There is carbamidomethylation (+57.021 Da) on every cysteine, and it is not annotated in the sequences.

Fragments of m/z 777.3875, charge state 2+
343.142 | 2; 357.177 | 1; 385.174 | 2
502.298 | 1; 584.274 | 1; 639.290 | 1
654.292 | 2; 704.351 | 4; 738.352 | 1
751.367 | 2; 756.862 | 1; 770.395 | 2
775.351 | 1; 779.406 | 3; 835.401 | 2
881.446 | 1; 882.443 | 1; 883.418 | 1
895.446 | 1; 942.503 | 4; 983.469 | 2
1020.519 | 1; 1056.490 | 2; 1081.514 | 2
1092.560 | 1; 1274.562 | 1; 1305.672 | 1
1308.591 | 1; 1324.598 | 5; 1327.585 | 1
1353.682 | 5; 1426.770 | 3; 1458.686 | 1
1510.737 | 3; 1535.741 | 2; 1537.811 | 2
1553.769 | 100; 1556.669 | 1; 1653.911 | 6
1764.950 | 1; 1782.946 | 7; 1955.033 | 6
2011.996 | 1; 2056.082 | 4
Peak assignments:
779.406: y6
1353.682: y12
357.177: b4
775.351: b8
983.469: y8-H2O
1081.514: y9-NH3
1553.769: precursor
Peptide: AEVGVPAEFGIWTR and a sodium ion in place of a proton (+21.982 Da), position not fixed by the fragments
How sure: possible, 40%
Competing matches: something unlisted [possible, 60%]
Observed mass: 1552.760 Da

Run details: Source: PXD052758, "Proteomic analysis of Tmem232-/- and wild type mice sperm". The sample derives from Mus musculus. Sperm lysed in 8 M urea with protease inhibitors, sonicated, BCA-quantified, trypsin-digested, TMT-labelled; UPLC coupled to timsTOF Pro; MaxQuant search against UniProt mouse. Sample details: material: sperm from caudal epididymis; time: 8 weeks old; multiplexed genotypes: Tmem232 knockout and wild type. For digestion, trypsin was used. Source instrument: timsTOF Pro. Peaks come from MaxQuant's processed lists, in which most multiply charged fragments are given as 1+.